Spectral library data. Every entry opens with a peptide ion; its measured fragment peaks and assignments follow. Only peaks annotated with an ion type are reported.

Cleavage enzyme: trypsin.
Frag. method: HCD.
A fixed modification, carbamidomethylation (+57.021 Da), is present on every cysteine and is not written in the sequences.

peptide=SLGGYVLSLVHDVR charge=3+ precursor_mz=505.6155
pic 110.072 / 0.14 (Imm-H) | pic 136.076 / 0.52 (Imm-Y) | pic 158.093 / 0.04 (y1-NH3+) | pic 173.129 / 1.00 (a2+) | pic 175.119 / 0.37 (y1+) | pic 183.113 / 0.04 (b2-H2O+) | pic 201.124 / 0.17 (b2+) | pic 274.188 / 0.46 (y2+) | pic 278.114 / 0.25 (internal-GGY) | pic 352.163 / 0.05 (internal-VHD) |
pic 377.182 / 0.04 (internal-GGYV) | pic 389.212 / 0.04 (y3+) | pic 526.274 / 0.05 (y4+) | pic 625.343 / 0.13 (y5+) | pic 738.427 / 0.07 (y6+) | pic 825.457 / 0.38 (y7+) | pic 938.541 / 0.37 (y8+)
Posterior probability: 99%

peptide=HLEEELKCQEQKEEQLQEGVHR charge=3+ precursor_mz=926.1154
pic 101.071 / 0.08 (Imm-Q) | pic 110.072 / 0.70 (Imm-H) | pic 175.119 / 0.29 (y1+) | pic 223.156 / 0.76 (a2+) | pic 251.150 / 1.00 (b2+) | pic 289.096 / 0.03 (internal-CQ) | pic 312.178 / 0.18 (y2+) | pic 362.183 / 0.24 (b3-H2O+) | pic 380.193 / 0.09 (b3+) | pic 411.247 / 0.03 (y3+) |
pic 468.268 / 0.31 (y4+) | pic 509.237 / 0.12 (b4+) | pic 597.310 / 0.15 (y5+) | pic 638.278 / 0.18 (b5+) | pic 676.850 / 0.03 (y11++) | pic 677.352 / 0.05 (y11++ M+1) | pic 712.826 / 0.03 (b11++) | pic 723.366 / 0.03 (a6+) | pic 725.369 / 0.24 (y6+) | pic 751.364 / 0.19 (b6+) |
pic 838.453 / 0.21 (y7+) | pic 879.459 / 0.08 (b7+) | pic 920.448 / 0.06 (prec-NH3+++) | pic 966.513 / 0.21 (y8+) | pic 1013.484 / 0.08 (y16++) | pic 1095.557 / 0.27 (y9+) | pic 1134.559 / 0.05 (y18++) | pic 1199.077 / 0.03 (y19++) | pic 1206.585 / 0.04 (y10-H2O+) | pic 1224.597 / 0.32 (y10+) |
pic 1254.589 / 0.06 (y20-H2O++) | pic 1263.599 / 0.26 (y20++) | pic 1296.592 / 0.05 (b10+) | pic 1320.141 / 0.08 (y21++) | pic 1352.694 / 0.15 (y11+) | pic 1480.744 / 0.04 (y12+)
Posterior probability: 99%

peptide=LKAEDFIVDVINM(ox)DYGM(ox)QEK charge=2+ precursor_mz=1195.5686
pic 129.102 / 1.00 (y1-H2O+) | pic 136.076 / 0.07 (Imm-Y) | pic 147.113 / 0.08 (y1+) | pic 228.134 / 0.22 (internal-IN) | pic 242.186 / 0.47 (b2+) | pic 258.144 / 0.06 (y2-H2O+) | pic 313.223 / 0.28 (b3+) | pic 316.114 / 0.30 (internal-AED) | pic 329.182 / 0.06 (internal-KAE) | pic 376.187 / 0.08 (internal-DFI) |
pic 386.204 / 0.10 (y3-H2O+) | pic 387.186 / 0.06 (y3-NH3+) | pic 404.214 / 0.09 (y3+) | pic 442.266 / 0.23 (b4+) | pic 463.182 / 0.31 (internal-AEDF) | pic 487.253 / 0.07 (y4-CH4SO+) | pic 539.283 / 0.08 (b5-H2O+) | pic 544.272 / 0.18 (y5-CH4SO+) | pic 557.293 / 0.49 (b5+) | pic 608.270 / 0.29 (y5+) |
pic 676.367 / 0.10 (a6+) | pic 704.362 / 0.54 (b6+) | pic 707.335 / 0.32 (y6-CH4SO+) | pic 771.335 / 0.51 (y6+) | pic 789.447 / 0.18 (a7+) | pic 799.434 / 0.10 (b7-H2O+) | pic 817.448 / 0.52 (b7+) | pic 886.361 / 0.18 (y7+) | pic 916.514 / 0.39 (b8+) | pic 969.397 / 0.25 (y8-CH4SO+) |
pic 1031.543 / 0.35 (b9+) | pic 1083.444 / 0.34 (y9-CH4SO+) | pic 1130.604 / 0.28 (b10+) | pic 1147.442 / 0.20 (y9+) | pic 1148.441 / 0.20 (y9+ M+1) | pic 1163.572 / 0.06 (prec-CH4SO++) | pic 1243.691 / 0.26 (b11+) | pic 1260.522 / 0.34 (y10+) | pic 1295.587 / 0.21 (y11-CH4SO+) | pic 1410.617 / 0.57 (y12-CH4SO+) |
pic 1474.623 / 0.40 (y12+) | pic 1509.691 / 0.42 (y13-CH4SO+) | pic 1573.690 / 0.21 (y13+) | pic 1622.777 / 0.09 (y14-CH4SO+)
Posterior probability: 99%